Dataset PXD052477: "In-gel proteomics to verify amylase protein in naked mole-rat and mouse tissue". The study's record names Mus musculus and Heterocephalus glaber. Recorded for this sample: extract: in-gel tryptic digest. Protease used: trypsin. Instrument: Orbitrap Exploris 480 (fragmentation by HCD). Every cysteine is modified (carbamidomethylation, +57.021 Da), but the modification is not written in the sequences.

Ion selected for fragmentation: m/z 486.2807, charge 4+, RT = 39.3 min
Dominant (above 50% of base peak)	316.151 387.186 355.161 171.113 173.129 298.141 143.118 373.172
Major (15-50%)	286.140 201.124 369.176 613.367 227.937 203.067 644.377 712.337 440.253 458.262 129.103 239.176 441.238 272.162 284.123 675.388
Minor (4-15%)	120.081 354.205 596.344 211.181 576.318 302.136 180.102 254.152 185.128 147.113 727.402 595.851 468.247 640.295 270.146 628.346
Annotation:
147.113 y1
201.124 b2
272.162 b3
727.402 b7
129.103 y1-H2O
254.152 b3-H2O
173.129 a2
Assignment: SLATTRPTVNADDLLKVK
ID confidence: 60%